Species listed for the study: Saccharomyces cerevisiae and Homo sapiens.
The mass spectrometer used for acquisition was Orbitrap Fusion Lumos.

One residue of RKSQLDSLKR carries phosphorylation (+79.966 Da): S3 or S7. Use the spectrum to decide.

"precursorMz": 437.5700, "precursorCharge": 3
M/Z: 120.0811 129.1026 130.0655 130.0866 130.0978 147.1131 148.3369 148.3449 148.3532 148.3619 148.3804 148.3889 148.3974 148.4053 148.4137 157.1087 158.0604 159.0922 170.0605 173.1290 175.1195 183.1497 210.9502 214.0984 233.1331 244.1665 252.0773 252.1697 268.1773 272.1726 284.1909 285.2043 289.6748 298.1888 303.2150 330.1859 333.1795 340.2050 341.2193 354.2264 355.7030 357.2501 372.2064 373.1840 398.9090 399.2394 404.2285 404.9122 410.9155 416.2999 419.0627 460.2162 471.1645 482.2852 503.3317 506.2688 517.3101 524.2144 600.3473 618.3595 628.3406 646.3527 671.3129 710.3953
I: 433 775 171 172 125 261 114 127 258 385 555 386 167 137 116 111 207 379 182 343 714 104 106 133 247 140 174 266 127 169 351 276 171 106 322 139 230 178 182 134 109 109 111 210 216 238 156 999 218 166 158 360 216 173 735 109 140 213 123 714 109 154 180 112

Site: S3. Peptide: RKS(+79.97)QLDSLKR. What is seen for y4++ at 252.1697, y4+ at 503.3317 and y5+ at 618.3595 fits S3 and does not fit S7.

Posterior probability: 99%
Annotated peaks:
| m/z | ion |
|---|---|
| 157.1087 | y1-H2O+ |
| 175.1195 | y1+ |
| 252.1697 | y4++ |
| 268.1773 | b2-NH3+ |
| 285.2043 | b2+ |
| 298.1888 | b5-H3PO4++ |
| 303.2150 | y2+ |
| 354.2264 | b3-H3PO4+ |
| 355.7030 | b6-H3PO4++ |
| 404.9122 | parent-H3PO4+++ |
| 416.2999 | y3+ |
| 482.2852 | b4-H3PO4+ |
| 503.3317 | y4+ |
| 600.3473 | y5-H2O+ |
| 618.3595 | y5+ |
| 710.3953 | b6-H3PO4+ |